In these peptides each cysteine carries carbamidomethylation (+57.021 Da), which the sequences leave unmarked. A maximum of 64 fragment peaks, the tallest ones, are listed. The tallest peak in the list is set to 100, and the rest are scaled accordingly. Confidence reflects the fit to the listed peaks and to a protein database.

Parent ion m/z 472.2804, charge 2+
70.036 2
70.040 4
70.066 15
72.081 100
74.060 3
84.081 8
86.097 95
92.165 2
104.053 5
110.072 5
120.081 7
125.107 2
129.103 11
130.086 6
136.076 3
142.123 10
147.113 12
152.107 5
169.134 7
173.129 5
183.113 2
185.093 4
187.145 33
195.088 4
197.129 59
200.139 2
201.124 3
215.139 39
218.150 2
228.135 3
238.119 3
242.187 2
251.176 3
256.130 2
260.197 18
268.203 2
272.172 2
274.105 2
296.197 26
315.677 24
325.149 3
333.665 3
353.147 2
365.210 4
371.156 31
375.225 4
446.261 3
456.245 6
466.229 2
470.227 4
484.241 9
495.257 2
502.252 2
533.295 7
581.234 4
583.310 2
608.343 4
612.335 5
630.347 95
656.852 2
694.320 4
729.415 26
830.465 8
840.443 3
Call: LTVPSADLK (firm, 99%)
Formula: C42H74N10O14
Intensity explained: 86%
Bond coverage: 8 of 8
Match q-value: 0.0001
Protein match: Sodium- and chloride-dependent GABA transporter 3 (Slc6a11, P31650)
Protein's organism: Mus musculus
Neutral mass: 942.546 Da
Order taken from the database: none
Peaks accounted for: 72.081 [immonium V]; 630.347 [y6]; 86.097 [immonium L/I]; 197.129 [b2-18]; 215.139 [b2]; 187.145 [a2]; 371.156 [int. PSAD]; 296.197 [b3-18]; 729.415 [y7]; 315.677 [y6^2]; 260.197 [y2]; 70.066 [immonium P]; 147.113 [y1]; 129.103 [y1-18]; 484.241 [int. PSADL]; 830.465 [y8]; 84.081 [immonium K-17]; 533.295 [y5]; 130.086 [y1-17]; 173.129 [int. TV-28]; 612.335 [y6-18]; 365.210 [y7^2]; 375.225 [y3]; 185.093 [int. PS]; 446.261 [y4]; 238.119 [int. PSA-18]; 201.124 [int. TV]; 74.060 [immonium T]; 274.105 [int. SAD]; 183.113 [int. TV-18]; 256.130 [int. PSA]; 242.187 [y2-18]

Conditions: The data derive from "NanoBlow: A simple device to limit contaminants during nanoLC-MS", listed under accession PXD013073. The sample comes from Mus musculus. Recorded for this sample: material: brain tryptic digest; dose: 100 ng peptide injected. Enzyme used for proteolysis: trypsin. Mass spectrometer: Q Exactive. Fragmentation method: HCD.